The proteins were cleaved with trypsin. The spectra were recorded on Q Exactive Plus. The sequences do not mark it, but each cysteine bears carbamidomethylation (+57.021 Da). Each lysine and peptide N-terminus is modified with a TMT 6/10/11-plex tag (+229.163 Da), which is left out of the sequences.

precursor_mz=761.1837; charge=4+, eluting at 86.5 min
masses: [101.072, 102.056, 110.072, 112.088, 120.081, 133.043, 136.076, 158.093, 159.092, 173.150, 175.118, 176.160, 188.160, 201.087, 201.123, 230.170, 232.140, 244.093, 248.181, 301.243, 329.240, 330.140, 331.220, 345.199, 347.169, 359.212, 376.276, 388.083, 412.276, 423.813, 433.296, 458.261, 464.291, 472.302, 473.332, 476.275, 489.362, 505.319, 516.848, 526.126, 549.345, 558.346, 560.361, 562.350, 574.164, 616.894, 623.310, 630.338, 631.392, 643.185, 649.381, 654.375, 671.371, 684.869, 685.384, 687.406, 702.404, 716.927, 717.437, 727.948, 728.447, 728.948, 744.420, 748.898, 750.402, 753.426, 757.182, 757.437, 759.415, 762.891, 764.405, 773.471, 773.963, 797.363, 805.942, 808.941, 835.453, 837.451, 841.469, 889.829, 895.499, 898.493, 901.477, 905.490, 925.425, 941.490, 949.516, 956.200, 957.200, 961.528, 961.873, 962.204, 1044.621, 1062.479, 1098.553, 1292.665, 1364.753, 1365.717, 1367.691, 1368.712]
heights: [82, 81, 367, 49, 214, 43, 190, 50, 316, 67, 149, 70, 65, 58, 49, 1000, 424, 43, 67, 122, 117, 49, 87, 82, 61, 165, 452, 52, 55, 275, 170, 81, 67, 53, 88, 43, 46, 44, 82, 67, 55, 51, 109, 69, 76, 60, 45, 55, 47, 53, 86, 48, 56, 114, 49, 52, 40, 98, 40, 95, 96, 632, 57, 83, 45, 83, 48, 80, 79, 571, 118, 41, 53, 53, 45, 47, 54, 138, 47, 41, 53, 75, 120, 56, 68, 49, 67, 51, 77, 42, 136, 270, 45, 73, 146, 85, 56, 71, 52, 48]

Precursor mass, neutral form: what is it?
3040.706 Da, where the mass equals 4 times (m/z − 1.00728).

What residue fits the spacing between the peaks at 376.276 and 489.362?
The gap amounts to 113.086; the matching residue is leucine or isoleucine (L/I) at residue mass 113.084.

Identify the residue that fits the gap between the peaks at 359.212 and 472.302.
The residue mass of leucine or isoleucine (L/I) is 113.084, which matches the gap of 113.090.

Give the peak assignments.
376.28 is y1 | 489.36 is y2 | 423.81 is y3^2 | 516.85 is y5^2 | 616.89 is y7^2 | 716.93 is y9^2 | 773.47 is y10^2 | 359.21 is b1 | 472.30 is b2 | 759.42 is b5 | 458.26 is b6^2 | 1368.71 is b10 | 684.87 is b10^2 | 748.90 is b11^2 | 905.49 is b14^2 | 1098.55 is b18^2 | 898.49 is b6-NH3 | 331.22 is a1 | 101.07 is Imm-Q | 102.06 is Imm-E | 112.09 is Imm-R-NH3 | 230.17 is tag ion

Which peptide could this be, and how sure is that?
ELSAERPLNEQIAEAEADKIK [near certain]